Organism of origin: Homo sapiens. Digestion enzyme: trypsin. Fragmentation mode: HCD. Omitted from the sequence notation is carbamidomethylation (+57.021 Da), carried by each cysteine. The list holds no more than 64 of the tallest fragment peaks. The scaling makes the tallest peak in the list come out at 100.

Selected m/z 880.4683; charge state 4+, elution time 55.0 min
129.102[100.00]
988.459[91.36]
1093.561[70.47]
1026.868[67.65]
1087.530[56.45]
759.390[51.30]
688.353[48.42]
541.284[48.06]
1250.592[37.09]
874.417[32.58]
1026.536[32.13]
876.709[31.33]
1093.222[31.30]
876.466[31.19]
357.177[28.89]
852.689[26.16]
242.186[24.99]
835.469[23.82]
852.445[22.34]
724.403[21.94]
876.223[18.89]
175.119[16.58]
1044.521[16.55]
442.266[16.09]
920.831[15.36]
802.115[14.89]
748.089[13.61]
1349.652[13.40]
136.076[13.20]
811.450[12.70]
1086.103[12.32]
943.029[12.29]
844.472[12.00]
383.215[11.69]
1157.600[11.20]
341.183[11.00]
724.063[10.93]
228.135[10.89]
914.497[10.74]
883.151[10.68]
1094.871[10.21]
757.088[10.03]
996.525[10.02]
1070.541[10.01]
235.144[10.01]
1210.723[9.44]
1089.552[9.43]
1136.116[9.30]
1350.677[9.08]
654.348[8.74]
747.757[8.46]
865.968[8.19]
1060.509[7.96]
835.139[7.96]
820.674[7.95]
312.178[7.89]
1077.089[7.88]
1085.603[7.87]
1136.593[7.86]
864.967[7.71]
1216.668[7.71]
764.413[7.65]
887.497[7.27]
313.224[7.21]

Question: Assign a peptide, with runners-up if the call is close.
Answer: {"IKAEPDKIEAFRASLSKLGDVYVNDAFGTAHR": "99%"}

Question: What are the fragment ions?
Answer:
136.076,Y immonium
175.119,y1
242.186,b2
312.178,y2
313.224,b3
341.183,int(PDK)
383.215,y3
442.266,b4
541.284,y5
654.348,b6
688.353,y6
724.063,b20 3+
724.403,b20 3+ isotope
757.088,b21 3+
759.390,y7
811.450,b22 3+
835.469,b15 2+
844.472,b23 3+
874.417,y8
920.831,b25 3+
943.029,b17 2+
988.459,y9
1026.536,y28 3+
1026.868,y28 3+ isotope
1077.089,b20-NH3 2+
1085.603,b20 2+
1086.103,b20 2+ isotope
1087.530,y10
1093.222,y30 3+
1093.561,y30 3+ isotope
1216.668,b22 2+
1250.592,y11
1349.652,y12

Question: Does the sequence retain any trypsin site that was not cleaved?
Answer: n = 4; after K2, K7, R12 and K17.